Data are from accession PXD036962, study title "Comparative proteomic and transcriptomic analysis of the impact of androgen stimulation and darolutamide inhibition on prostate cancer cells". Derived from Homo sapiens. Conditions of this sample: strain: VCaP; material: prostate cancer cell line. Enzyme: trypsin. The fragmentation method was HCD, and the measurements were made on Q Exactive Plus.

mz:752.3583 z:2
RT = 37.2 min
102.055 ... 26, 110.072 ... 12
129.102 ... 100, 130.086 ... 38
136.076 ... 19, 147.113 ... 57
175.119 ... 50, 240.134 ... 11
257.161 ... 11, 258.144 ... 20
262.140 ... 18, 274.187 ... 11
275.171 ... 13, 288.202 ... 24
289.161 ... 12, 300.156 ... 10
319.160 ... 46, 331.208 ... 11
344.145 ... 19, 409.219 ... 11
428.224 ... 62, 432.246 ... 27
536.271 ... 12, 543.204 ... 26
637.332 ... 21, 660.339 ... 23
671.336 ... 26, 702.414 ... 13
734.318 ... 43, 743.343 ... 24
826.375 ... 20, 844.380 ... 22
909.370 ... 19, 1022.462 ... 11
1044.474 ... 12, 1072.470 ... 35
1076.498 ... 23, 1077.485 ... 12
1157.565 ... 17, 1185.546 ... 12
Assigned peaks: 102.055 -> E immonium, 129.102 -> y_1-H2O, 130.086 -> y_1-NH3, 147.113 -> y_1, 262.140 -> y_2, 319.160 -> y_3, 428.224 -> b_4, 432.246 -> y_4, 660.339 -> y_6, 743.343 -> b_7, 826.375 -> b_8-H2O, 844.380 -> b_8, 1044.474 -> a_10, 1072.470 -> b_10, 1076.498 -> y_10, 1157.565 -> a_11, 1185.546 -> b_11
Likeliest peptide: RVGN[Deamidated]GEETPMIGDK
How sure: high
Alternatives: none close
Explained intensity: 57% | Cleavages seen: 7 of 13 | Protein match: Peptidyl-prolyl cis-trans isomerase FKBP5 (FKBP5, Q13451) | Species: Homo sapiens | Neutral mass: 1502.702 Da | Stretches of unproven order: R1-N4, G5-E7, P9-M10